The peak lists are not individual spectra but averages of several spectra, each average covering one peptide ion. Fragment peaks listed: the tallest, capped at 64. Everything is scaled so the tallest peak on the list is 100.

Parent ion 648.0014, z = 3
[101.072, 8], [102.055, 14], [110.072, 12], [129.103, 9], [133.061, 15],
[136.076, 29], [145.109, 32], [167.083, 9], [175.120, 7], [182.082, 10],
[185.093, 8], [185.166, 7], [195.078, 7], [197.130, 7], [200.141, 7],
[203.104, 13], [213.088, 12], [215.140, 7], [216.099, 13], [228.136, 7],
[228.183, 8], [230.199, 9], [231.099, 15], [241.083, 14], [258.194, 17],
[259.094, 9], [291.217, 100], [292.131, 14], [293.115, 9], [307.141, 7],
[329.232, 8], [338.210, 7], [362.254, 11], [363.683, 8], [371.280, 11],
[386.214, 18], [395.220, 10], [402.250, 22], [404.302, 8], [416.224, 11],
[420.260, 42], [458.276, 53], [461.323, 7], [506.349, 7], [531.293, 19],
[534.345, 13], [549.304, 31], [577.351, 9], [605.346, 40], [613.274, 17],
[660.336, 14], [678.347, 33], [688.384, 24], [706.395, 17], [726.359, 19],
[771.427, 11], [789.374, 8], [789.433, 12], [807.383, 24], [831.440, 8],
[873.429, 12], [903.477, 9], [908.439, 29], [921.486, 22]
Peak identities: y(1) +K(+144.10) = 291.217, y(2) +E = 420.260, y(3) +E = 549.304, y(4) +E = 678.347, y(5) +E = 807.383, y(6) +T = 908.439, b(1) +(+144.10)-I = 258.194, b(2) +A = 329.232, b(3) +E = 458.276, b(4) +F = 605.346, b(5) +T = 706.395, b(7) +TN = 921.486, y(2)-H2O = 402.250, y(3)-H2O = 531.293, y(4)-H2O = 660.336, y(5)-H2O = 789.374, b(5)-H2O = 688.384, b(6)-H2O = 789.433, b(7)-H2O = 903.477, a(1) = 230.199, a(4) = 577.351, internal TT-H2O = 185.093, internal LT-H2O = 197.130, internal NL-CO = 200.141, internal TT = 203.104, internal TE-H2O = 213.088, internal LT = 215.140, internal TN = 216.099, internal NL = 228.136, internal TE = 231.099, internal EE-H2O = 241.083, internal EE = 259.094, imm(E) = 102.055, whole tag = 145.109
What it could be:
  (+144.10)-IAEFTTNLTEEEEK(+144.10) [very high, 99%]
Explained intensity: 68%
Bonds covered: 12 of 13

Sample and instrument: The sample was prepared from Plasmodium falciparum. Fragmentation = HCD.